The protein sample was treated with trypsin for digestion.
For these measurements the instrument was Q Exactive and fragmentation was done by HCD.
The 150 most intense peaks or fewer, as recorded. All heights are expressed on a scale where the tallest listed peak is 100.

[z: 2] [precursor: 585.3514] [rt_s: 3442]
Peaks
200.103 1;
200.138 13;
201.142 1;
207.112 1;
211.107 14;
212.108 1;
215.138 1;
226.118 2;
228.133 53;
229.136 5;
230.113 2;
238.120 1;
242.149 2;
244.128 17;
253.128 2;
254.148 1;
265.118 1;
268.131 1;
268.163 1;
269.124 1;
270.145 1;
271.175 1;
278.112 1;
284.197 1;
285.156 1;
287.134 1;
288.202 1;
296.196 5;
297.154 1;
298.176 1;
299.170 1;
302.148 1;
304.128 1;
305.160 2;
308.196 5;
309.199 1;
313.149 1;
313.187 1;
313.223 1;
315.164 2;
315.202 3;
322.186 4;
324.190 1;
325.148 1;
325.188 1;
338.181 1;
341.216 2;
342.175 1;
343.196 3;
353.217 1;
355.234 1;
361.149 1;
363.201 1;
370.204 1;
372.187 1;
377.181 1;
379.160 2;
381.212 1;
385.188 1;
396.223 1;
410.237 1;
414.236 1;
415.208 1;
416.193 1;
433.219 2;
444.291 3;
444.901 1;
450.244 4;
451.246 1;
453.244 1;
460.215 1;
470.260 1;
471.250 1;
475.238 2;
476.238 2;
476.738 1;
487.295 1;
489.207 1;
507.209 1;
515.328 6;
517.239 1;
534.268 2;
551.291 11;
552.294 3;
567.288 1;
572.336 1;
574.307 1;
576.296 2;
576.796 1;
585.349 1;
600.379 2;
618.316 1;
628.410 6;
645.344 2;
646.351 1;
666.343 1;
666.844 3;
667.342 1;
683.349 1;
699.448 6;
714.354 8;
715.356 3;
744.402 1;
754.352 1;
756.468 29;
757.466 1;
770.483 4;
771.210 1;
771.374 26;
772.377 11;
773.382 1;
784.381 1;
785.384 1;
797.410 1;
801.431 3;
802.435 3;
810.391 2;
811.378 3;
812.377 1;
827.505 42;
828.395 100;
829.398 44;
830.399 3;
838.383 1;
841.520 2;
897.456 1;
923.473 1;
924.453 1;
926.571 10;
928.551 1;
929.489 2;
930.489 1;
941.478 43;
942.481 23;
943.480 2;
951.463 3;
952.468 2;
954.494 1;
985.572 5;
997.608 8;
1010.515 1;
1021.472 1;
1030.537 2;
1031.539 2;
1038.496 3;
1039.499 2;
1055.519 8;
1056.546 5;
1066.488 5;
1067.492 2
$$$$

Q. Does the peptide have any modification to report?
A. None.

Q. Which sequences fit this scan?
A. TAAVAGAIAGVIR
Certainty: 0.99

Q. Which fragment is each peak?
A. 228.133 is int(VAG), 827.505 is y9, 756.468 is y8, 244.128 is b3, 926.571 is y10, 997.608 is y11, 515.328 is y5, 699.448 is y7, 628.410 is y6, 229.136 is int(VAG) M+1, 444.291 is y4, 343.196 is b4, 315.202 is a4, 226.118 is b3-18, 242.149 is int(AAV), 341.216 is int(IAGV), 299.170 is int(AVAG), 271.175 is y2-17, 585.349 is prec^2, 325.188 is b4-18, 471.250 is b6, 757.466 is y8 M+1, 288.202 is y2, 453.244 is b6-18, 396.223 is b5-18, 200.103 is int(AGA), 313.187 is int(AAVA), 414.236 is b5